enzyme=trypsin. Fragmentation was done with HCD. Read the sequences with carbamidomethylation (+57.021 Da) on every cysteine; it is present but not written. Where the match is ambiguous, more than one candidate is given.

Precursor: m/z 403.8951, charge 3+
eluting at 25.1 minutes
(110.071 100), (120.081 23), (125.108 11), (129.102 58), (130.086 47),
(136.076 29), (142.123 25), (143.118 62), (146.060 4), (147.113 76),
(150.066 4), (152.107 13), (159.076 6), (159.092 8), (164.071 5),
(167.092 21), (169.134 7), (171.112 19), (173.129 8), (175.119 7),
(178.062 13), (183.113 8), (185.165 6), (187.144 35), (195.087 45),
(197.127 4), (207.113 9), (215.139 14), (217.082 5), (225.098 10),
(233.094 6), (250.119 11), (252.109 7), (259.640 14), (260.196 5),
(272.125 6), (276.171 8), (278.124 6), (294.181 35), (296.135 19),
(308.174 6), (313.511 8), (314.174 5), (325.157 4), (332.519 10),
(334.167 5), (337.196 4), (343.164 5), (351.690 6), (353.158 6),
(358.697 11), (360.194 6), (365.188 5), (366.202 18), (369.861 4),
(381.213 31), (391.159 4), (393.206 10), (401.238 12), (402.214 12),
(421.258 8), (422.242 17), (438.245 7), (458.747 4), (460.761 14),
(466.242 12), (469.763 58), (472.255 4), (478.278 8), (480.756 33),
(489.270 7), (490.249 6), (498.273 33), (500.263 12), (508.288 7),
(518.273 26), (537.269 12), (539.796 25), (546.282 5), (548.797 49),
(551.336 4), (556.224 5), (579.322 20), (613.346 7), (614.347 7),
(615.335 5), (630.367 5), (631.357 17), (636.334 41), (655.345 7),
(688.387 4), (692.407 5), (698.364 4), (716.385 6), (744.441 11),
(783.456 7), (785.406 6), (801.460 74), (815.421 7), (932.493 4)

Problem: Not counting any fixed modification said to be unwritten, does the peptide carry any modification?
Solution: No, none to report.

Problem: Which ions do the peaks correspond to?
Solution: 110.071: H immonium, 120.081: F immonium, 129.102: y1-H2O, 130.086: y1-NH3, 143.118: int(GL-CO), 147.113: y1, 159.076: int(TG), 167.092: int(GH-CO), 171.112: int(GL), 187.144: a2, 195.087: int(GH), 197.127: b2-H2O, 215.139: b2, 225.098: int(HS), 252.109: int(GHG), 259.640: y4(2+), 276.171: y2-H2O, 278.124: int(TGH-H2O), 294.181: y2, 296.135: int(TGH), 313.511: y8(3+), 332.519: y9(3+), 353.158: int(TGHG), 366.202: y10(3+), 381.213: y3, 401.238: y7(2+), 421.258: int(HGLI), 438.245: a5, 458.747: b9(2+), 460.761: y8-H2O(2+), 466.242: b5, 469.763: y8(2+), 489.270: y9-H2O(2+), 498.273: y9(2+), 500.263: y4-H2O, 518.273: y4, 539.796: y10-H2O(2+), 548.797: y10(2+), 579.322: b6, 613.346: y5-H2O, 631.357: y5, 692.407: b7, 744.441: y6, 783.456: y7-H2O, 801.460: y7

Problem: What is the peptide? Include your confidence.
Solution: LTGHGLIHSFK
Estimated confidence: 0.99